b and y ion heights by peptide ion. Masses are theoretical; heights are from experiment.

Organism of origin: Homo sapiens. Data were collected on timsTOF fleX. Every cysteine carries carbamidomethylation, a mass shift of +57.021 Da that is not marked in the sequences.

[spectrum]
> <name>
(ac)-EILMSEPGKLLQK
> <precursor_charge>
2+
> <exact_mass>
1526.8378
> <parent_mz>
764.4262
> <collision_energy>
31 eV
ProductMz	INTENSITY	Ion
388.26	798	y3
398.23	673	b3
501.34	750	y4
745.34	1000	b6
899.42	789	b8
1027.51	87	b9
1140.60	375	b10
1253.68	625	b11

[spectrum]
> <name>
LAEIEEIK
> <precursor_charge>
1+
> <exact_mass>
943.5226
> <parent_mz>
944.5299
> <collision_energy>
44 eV
ProductMz	INTENSITY	Ion
389.24	921	y3
427.26	719	b4
518.28	978	y4
556.30	843	b5
631.37	1000	y5
685.34	663	b6
798.42	686	b7

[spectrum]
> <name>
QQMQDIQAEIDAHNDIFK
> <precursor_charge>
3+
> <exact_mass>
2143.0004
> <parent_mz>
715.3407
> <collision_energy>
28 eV
ProductMz	INTENSITY	Ion
257.12	537	b2
294.18	291	y2
388.16	381	b3
480.23	492	y8²⁺
536.77	754	y9²⁺
636.81	575	y11²⁺
700.84	418	y12²⁺
773.39	657	y6
844.43	440	y7
878.93	358	y15²⁺
944.45	1000	y16²⁺
959.46	478	y8
1072.54	134	y9

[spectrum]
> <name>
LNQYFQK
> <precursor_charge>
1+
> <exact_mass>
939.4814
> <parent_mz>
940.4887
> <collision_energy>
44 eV
ProductMz	INTENSITY	Ion
356.19	605	b3
422.24	881	y3
519.26	619	b4
585.30	500	y4
666.32	1000	b5
794.38	750	b6
827.40	421	y6

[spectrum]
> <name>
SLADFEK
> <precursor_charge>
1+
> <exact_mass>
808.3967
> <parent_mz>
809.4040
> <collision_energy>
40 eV
ProductMz	INTENSITY	Ion
272.16	590	b3
387.19	554	b4
423.22	434	y3
538.25	1000	y4
609.29	904	y5
663.30	639	b6

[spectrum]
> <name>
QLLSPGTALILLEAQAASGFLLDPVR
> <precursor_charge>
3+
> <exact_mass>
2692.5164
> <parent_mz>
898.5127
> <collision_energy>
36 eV
ProductMz	INTENSITY	Ion
355.23	516	b3
371.24	516	y3
442.27	359	b4
486.27	1000	y4
596.34	401	b6
599.35	391	y5
637.35	146	y12²⁺
712.44	214	y6
768.43	349	b8
859.50	422	y7
881.51	286	b9
916.53	526	y8
994.59	203	b10
1003.56	255	y9
1074.59	266	y10
1107.68	99	b11
1126.64	385	y22²⁺
1145.63	115	y11
1170.15	172	y23²⁺
1220.76	224	b12
1273.69	109	y12
1349.80	250	b13
1420.84	135	b14
1548.90	229	b15

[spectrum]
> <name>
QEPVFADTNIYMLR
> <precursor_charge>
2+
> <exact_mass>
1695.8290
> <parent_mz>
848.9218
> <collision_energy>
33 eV
ProductMz	INTENSITY	Ion
258.11	1000	b2
355.16	862	b3
419.24	207	y3
454.23	770	b4
582.31	954	y4
601.30	471	b5
672.34	965	b6
809.43	379	y6
910.48	701	y7
1025.51	276	y8
1096.55	460	y9
1115.54	529	b10
1243.61	701	y10
1439.74	598	y12